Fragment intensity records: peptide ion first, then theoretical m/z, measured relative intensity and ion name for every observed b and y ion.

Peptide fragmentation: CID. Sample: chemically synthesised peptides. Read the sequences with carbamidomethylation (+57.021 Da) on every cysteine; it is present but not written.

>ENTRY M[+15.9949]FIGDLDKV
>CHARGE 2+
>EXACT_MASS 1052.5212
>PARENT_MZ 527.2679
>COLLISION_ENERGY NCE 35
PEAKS
646.341 ... 100 [y6]
408.195 ... 70 [b3]
759.425 ... 63 [y7]
468.728 ... 59 [b8++]
295.111 ... 42 [b2]
808.355 ... 31 [b7]
474.292 ... 18 [y4]
936.450 ... 18 [b8]
580.244 ... 14 [b5]
453.750 ... 13 [y8++]
246.181 ... 11 [y2]
361.208 ... 9 [y3]
589.319 ... 9 [y5]
693.328 ... 9 [b6]
906.493 ... 6 [y8]
380.216 ... 5 [y7++]
465.217 ... 5 [b4]

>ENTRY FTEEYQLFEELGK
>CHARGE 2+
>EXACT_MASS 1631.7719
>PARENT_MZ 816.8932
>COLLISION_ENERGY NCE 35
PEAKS
722.372 ... 100 [y6]
1126.578 ... 85 [y9]
963.515 ... 81 [y8]
835.456 ... 79 [y7]
575.304 ... 57 [y5]
1384.663 ... 41 [y11]
1255.620 ... 39 [y10]
911.415 ... 35 [b7]
1429.652 ... 29 [b11]
798.330 ... 26 [b6]
446.261 ... 24 [y4]
1058.483 ... 24 [b8]
507.209 ... 20 [b4]
670.272 ... 19 [b5]
692.835 ... 18 [y11++]
1187.526 ... 17 [b9]
1316.568 ... 15 [b10]
317.218 ... 13 [y3]
1486.674 ... 8 [b12]
743.359 ... 7 [y12++]
249.123 ... 5 [b2]
378.166 ... 4 [b3]
563.793 ... 3 [y9++]
1485.711 ... 2 [y12]
628.314 ... 1 [y10++]

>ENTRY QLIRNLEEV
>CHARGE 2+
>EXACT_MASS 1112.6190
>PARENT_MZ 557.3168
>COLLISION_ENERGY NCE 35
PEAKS
498.777 ... 100 [b8++]
867.505 ... 31 [b7]
489.255 ... 27 [y4]
247.129 ... 11 [y2]
872.484 ... 11 [y7]
738.462 ... 10 [b6]
376.171 ... 7 [y3]
759.400 ... 7 [y6]
355.234 ... 6 [b3]
434.256 ... 5 [b7++]
511.335 ... 4 [b4]
996.547 ... 4 [b8]
242.150 ... 3 [b2]
369.735 ... 2 [b6++]
603.298 ... 2 [y5]
625.378 ... 2 [b5]
313.193 ... 1 [b5++]
436.745 ... 1 [y7++]

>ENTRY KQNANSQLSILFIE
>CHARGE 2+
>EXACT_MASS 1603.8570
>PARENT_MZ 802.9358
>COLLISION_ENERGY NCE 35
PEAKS
729.409 ... 100 [b13++]
721.413 ... 71 [y6]
771.374 ... 65 [b7]
672.867 ... 35 [b12++]
1084.575 ... 32 [b10]
1197.659 ... 32 [b11]
1049.588 ... 29 [y9]
971.490 ... 24 [b9]
521.297 ... 21 [y4]
884.458 ... 21 [b8]
556.284 ... 18 [b5]
599.333 ... 18 [b11++]
643.316 ... 18 [b6]
1344.727 ... 18 [b12]
261.145 ... 15 [y2]
542.791 ... 12 [b10++]
371.204 ... 9 [b3]
408.213 ... 9 [y3]
442.241 ... 9 [b4]
634.381 ... 9 [y5]
834.497 ... 9 [y7]
1163.631 ... 9 [y10]
486.249 ... 6 [b9++]
962.556 ... 6 [y8]
1234.668 ... 6 [y11]

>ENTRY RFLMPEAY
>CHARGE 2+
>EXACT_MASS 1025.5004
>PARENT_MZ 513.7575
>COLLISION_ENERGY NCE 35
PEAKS
845.434 ... 100 [b7]
548.301 ... 92 [b4]
182.081 ... 87 [y1]
479.214 ... 85 [y4]
423.221 ... 49 [b7++]
774.397 ... 35 [b6]
253.118 ... 17 [y2]
417.261 ... 7 [b3]
610.254 ... 7 [y5]
387.702 ... 6 [b6++]
382.161 ... 2 [y3]
645.354 ... 2 [b5]
304.177 ... 1 [b2]

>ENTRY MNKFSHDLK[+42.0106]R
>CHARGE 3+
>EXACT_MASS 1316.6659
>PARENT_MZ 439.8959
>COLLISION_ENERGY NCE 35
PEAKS
593.820 ... 100 [y9++]
536.799 ... 71 [y8++]
430.690 ... 46 [b7++]
573.336 ... 27 [y4]
472.751 ... 23 [y7++]
458.309 ... 15 [y3]
355.701 ... 14 [y5++]
373.176 ... 10 [b6++]
399.217 ... 9 [y6++]
246.091 ... 8 [b2]
345.224 ... 5 [y2]
797.426 ... 4 [y6]
374.186 ... 3 [b3]
487.232 ... 3 [b8++]
572.284 ... 3 [b9++]
608.286 ... 3 [b5]
175.119 ... 2 [y1]
521.254 ... 2 [b4]
710.394 ... 2 [y5]
944.495 ... 2 [y7]
261.131 ... 1 [b4++]
287.171 ... 1 [y4++]

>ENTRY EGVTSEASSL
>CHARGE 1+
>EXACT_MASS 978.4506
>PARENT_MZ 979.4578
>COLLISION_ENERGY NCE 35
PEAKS
848.363 ... 100 [b9]
761.331 ... 79 [b8]
674.299 ... 77 [b7]
694.325 ... 37 [y7]
603.262 ... 35 [b6]
593.278 ... 24 [y6]
474.219 ... 11 [b5]
506.246 ... 11 [y5]
793.394 ... 6 [y8]
387.187 ... 5 [b4]
850.415 ... 5 [y9]
377.203 ... 3 [y4]
306.166 ... 2 [y3]

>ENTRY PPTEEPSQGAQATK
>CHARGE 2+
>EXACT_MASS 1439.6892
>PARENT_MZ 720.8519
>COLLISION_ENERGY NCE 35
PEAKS
887.458 ... 100 [y9]
672.326 ... 63 [y13++]
554.246 ... 51 [b5]
703.373 ... 40 [y7]
425.203 ... 18 [b4]
994.448 ... 18 [b10]
1016.501 ... 17 [y10]
575.315 ... 16 [y6]
1193.543 ... 16 [b12]
866.389 ... 14 [b8]
923.411 ... 14 [b9]
1122.506 ... 13 [b11]
1145.543 ... 12 [y11]
1246.591 ... 12 [y12]
1294.591 ... 12 [b13]
518.293 ... 11 [y5]
319.198 ... 10 [y3]
651.298 ... 7 [b6]
790.405 ... 7 [y8]
248.160 ... 6 [y2]
444.233 ... 6 [y9++]
447.256 ... 6 [y4]
1343.644 ... 6 [y13]
623.799 ... 5 [y12++]
738.330 ... 5 [b7]
296.160 ... 3 [b3]
508.754 ... 3 [y10++]
573.275 ... 3 [y11++]
352.190 ... 1 [y7++]

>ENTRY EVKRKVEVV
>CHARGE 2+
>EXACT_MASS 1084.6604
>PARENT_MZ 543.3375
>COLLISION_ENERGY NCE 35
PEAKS
484.798 ... 100 [b8++]
429.282 ... 29 [y7++]
478.816 ... 25 [y8++]
435.264 ... 14 [b7++]
740.478 ... 12 [b6]
869.520 ... 7 [b7]
370.742 ... 6 [b6++]
857.557 ... 6 [y7]
229.118 ... 5 [b2]
217.155 ... 4 [y2]
641.409 ... 4 [b5]
729.462 ... 4 [y6]
513.314 ... 2 [b4]

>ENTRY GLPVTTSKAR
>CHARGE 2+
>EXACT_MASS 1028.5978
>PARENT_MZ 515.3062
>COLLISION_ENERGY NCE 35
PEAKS
430.253 ... 100 [y8++]
663.378 ... 9 [y6]
859.500 ... 5 [y8]
562.331 ... 3 [y5]
762.447 ... 2 [y7]
332.193 ... 1 [y6++]
461.283 ... 1 [y4]

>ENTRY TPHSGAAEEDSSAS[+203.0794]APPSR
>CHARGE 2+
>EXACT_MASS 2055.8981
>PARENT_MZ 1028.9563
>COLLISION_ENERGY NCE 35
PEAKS
929.906 ... 100 [y17++]
456.257 ... 9 [y4]
1062.506 ... 5 [y9]
995.406 ... 4 [b10]
1721.746 ... 3 [y16]
527.294 ... 2 [y5]
817.405 ... 2 [y6]
888.442 ... 2 [y7]
1177.533 ... 2 [y10]
1306.576 ... 2 [y11]
1634.714 ... 2 [y15]
880.380 ... 1 [b9]
975.474 ... 1 [y8]
1240.508 ... 1 [b13]
1435.618 ... 1 [y12]
1506.655 ... 1 [y13]
1601.656 ... 1 [b15]

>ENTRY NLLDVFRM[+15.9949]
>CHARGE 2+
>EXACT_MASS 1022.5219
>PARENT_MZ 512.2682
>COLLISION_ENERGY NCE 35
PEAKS
796.402 ... 100 [y6]
683.318 ... 79 [y5]
341.218 ... 53 [b3]
469.223 ... 48 [y3]
228.134 ... 41 [b2]
456.245 ... 25 [b4]
858.483 ... 25 [b7]
166.053 ... 22 [y1]
555.314 ... 22 [b5]
568.291 ... 19 [y4]
342.163 ... 15 [y5++]
322.154 ... 13 [y2]
455.247 ... 10 [y7++]
429.745 ... 9 [b7++]
398.705 ... 8 [y6++]
702.382 ... 7 [b6]
284.649 ... 1 [y4++]

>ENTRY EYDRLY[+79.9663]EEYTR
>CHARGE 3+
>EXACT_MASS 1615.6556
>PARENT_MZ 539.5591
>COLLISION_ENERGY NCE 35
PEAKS
697.315 ... 100 [y5]
439.230 ... 83 [y3]
527.218 ... 68 [y7++]
568.273 ... 54 [y4]
460.681 ... 31 [b6++]
276.167 ... 28 [y2]
349.161 ... 18 [y5++]
470.676 ... 17 [y6++]
662.782 ... 17 [y9++]
605.269 ... 13 [y8++]
940.345 ... 13 [y6]
175.119 ... 8 [y1]
525.202 ... 5 [b7++]
589.724 ... 5 [b8++]
220.119 ... 4 [y3++]
284.640 ... 4 [y4++]
408.140 ... 3 [b3]
671.255 ... 2 [b9++]
744.314 ... 2 [y10++]
293.113 ... 1 [b2]
677.325 ... 1 [b5]